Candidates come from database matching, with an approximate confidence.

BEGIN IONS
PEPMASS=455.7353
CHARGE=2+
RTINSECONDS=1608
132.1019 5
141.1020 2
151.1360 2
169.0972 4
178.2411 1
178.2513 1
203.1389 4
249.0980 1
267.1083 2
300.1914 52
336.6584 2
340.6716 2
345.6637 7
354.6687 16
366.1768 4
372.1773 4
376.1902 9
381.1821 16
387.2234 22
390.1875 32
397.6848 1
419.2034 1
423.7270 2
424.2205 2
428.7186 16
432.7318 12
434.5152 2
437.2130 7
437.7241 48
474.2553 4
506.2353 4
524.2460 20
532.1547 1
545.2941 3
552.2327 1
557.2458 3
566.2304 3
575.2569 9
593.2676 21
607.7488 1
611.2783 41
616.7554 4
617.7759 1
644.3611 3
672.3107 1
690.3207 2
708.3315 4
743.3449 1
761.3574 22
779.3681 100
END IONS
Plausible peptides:
* EHVASSPAL [firm]
Modified residues: none; Chemical formula: C39H63N11O14; Calculated mass: 909.4556 Da; Precursor mass error: +0.5 ppm; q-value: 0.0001; From protein: Conserved oligomeric Golgi complex subunit 5 (COG5, Q9UP83); Protein's organism: Homo sapiens; Precursor neutral mass: 909.456 Da
Annotation: 132.1019: y1+; 141.1020: int. PA-CO; 169.0972: int. PA; 203.1389: y2+; 249.0980: b2-H2O+; 267.1083: b2+; 300.1914: y3+; 345.6637: b7-H2O++; 354.6687: b7++; 366.1768: b3+; 381.1821: b8-H2O++; 387.2234: y4+; 390.1875: b8++; 419.2034: b4-H2O+; 437.2130: b4+; 474.2553: y5+; 506.2353: b5-H2O+; 524.2460: b5+; 545.2941: y6+; 593.2676: b6-H2O+; 611.2783: b6+; 644.3611: y7+; 690.3207: b7-H2O+; 708.3315: b7+; 761.3574: b8-H2O+; 779.3681: b8+

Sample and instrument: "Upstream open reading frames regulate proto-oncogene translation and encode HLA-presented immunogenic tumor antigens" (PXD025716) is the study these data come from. Organism of origin: Homo sapiens. The sample: material: CD34-enriched hematopoietic progenitor cells from mobilized blood; clinical group: benign (no hematological malignancy); extract: HLA class I peptides (W6/32 immunoaffinity); method: nano-LC-MS/MS, Orbitrap Fusion Lumos, CID, positive. Digestion protocol: none (no protease). Dissociation method: CID.